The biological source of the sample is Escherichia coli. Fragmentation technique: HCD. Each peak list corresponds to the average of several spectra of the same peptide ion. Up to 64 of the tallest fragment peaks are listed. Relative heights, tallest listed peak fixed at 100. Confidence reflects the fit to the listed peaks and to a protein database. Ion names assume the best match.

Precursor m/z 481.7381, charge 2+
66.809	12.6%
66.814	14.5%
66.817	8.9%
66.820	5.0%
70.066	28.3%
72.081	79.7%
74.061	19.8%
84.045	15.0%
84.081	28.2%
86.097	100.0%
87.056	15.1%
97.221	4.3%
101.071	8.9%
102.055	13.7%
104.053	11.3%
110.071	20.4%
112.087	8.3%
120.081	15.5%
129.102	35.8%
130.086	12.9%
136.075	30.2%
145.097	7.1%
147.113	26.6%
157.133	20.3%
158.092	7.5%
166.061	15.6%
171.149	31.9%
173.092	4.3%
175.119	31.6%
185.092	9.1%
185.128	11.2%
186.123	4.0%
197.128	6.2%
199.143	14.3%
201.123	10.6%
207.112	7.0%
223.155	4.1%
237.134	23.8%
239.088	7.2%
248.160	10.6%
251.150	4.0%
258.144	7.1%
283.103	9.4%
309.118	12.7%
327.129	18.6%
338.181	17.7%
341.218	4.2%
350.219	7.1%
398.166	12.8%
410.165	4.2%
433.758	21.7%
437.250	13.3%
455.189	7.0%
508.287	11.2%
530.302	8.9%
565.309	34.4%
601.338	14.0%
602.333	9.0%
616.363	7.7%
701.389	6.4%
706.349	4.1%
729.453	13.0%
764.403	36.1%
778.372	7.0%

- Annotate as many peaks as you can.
  72.081 → imm. V
74.061 → imm. T
84.045 → a1
87.056 → imm. N
112.087 → imm. R-17
136.075 → imm. Y
158.092 → y1-17
175.119 → y1
185.092 → a2
309.118 → b3-18
327.129 → b3
338.181 → y2
398.166 → b4
437.250 → y3
455.189 → b5
508.287 → y4
565.309 → y5

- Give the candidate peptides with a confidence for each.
  Q[-17.0265]TNAGAVYR
Confidence: 0.99